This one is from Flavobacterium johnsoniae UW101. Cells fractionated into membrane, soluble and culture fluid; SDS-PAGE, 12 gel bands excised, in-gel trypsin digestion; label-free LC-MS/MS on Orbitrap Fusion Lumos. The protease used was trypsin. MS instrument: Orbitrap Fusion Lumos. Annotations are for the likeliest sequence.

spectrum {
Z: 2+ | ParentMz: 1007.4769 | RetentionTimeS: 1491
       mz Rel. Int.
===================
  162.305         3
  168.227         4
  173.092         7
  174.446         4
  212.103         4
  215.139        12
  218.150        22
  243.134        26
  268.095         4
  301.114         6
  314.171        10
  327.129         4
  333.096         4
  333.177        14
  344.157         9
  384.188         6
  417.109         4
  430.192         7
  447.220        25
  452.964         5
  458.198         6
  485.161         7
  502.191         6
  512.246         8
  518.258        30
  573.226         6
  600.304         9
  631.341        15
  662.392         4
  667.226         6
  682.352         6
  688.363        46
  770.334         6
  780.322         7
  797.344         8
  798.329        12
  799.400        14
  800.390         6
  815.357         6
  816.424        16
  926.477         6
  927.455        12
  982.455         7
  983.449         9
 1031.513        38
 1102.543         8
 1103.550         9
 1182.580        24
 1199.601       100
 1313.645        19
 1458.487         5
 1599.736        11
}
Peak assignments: y2 at 218.150, y3 at 333.177, y4 at 447.220, y5 at 518.258, y6 at 631.341, y7 at 688.363, y8 at 816.424, y10 at 1031.513, y11 at 1102.543, y12 at 1199.601, y12++ at 600.304, y13 at 1313.645, y16 at 1599.736, b2 at 243.134, b3 at 314.171, b8 at 815.357, b10 at 983.449, y4-NH3 at 430.192, y8-NH3 at 799.400, y9-H2O at 926.477, y9-NH3 at 927.455, y12-NH3 at 1182.580, b8-H2O at 797.344, b8-NH3 at 798.329, a2 at 215.139, internal-AT at 173.092, internal-NP at 212.103, internal-AND at 301.114, internal-SQQ at 344.157, internal-PASQ at 384.188, internal-PASQQ at 512.246, y11 iso1 at 1103.550
Candidate: LEATGDNNPASQQGLANDAK, high
Molecular formula: C81H132N26O34
Calculated monoisotopic mass: 2012.9399 Da
Precursor mass error: -0.3 ppm
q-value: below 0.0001
From protein: RagB/SusD domain protein (Fjoh_2712, A5FGD1)
Order taken from the database: L1-E2, G5-N7, S11-Q12, A19-K20